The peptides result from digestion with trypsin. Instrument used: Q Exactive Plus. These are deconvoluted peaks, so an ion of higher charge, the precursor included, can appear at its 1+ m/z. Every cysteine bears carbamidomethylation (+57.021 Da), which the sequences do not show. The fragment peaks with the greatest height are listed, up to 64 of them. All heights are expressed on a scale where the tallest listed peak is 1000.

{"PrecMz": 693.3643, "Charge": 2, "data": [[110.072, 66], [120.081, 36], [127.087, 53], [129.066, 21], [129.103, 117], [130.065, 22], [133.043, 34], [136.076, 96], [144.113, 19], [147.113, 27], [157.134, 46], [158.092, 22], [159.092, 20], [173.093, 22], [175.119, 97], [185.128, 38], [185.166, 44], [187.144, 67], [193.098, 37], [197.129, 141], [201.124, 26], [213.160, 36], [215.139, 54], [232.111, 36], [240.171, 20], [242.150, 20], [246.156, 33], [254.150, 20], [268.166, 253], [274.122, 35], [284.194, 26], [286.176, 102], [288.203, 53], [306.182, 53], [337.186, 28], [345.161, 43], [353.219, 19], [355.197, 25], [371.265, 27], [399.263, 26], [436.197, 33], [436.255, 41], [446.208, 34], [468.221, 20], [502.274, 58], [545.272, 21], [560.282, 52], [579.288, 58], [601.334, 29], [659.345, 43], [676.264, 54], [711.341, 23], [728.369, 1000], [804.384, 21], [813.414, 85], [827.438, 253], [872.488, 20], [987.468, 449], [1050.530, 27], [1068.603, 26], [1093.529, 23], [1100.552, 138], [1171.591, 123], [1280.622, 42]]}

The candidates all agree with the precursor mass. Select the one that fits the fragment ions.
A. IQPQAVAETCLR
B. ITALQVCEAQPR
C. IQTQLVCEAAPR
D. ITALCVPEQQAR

ITALCVPEQQAR, labeled D.

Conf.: secure, 99%
What each peak is: y1 +R 175.119, y2 +A 246.156, y4 +QQ 502.274, y6 +PE 728.369, y7 +V 827.438, y8 +C 987.468, y9 +L 1100.552, y10 +A 1171.591, b2 +IT 215.139, b3 +A 286.176, b4 +L 399.263, y1-NH3 158.092, y6-NH3 711.341, b2-H2O 197.129, b3-H2O 268.166, a2 187.144, a4 371.265, int AL-CO 157.134, int TA 173.093, int AL 185.128, int LC 274.122, int ALC 345.161, int TALC 446.208, imm. C(cam) 133.043